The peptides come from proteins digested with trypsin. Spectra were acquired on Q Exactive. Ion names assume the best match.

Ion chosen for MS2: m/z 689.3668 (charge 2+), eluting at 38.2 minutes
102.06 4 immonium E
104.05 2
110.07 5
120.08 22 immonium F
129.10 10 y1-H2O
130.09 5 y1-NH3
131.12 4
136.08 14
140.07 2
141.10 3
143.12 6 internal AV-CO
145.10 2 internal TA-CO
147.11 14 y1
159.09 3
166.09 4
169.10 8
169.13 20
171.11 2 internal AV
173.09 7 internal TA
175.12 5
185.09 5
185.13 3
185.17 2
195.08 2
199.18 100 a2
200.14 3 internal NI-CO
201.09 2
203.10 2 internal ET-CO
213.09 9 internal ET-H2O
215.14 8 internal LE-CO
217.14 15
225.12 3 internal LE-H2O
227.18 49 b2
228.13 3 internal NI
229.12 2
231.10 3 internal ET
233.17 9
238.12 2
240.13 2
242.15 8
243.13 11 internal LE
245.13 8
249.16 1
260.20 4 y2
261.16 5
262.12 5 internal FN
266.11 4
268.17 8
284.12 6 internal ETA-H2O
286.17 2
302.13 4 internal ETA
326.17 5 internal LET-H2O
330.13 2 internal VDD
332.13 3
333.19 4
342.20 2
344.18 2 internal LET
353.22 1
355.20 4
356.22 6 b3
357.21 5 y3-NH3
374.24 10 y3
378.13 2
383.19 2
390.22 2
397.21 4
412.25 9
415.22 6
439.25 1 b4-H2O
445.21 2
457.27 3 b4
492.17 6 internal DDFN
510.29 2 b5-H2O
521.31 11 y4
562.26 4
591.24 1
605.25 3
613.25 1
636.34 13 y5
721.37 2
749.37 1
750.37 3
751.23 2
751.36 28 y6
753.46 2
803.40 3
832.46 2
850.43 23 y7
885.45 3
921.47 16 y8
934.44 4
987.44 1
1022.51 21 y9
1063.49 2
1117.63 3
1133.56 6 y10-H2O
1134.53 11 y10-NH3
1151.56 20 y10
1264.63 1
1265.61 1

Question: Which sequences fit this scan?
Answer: LLETAVDDFNIK (prob. 99%)

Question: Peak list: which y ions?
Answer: y1, y2, y3, y4, y5, y6, y7, y8, y9 and y10.

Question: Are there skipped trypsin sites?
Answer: No, none.

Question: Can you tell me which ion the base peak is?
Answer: m/z 199.18 is due to a2, that is, the first 2 residues (LL), charge 1+, minus CO.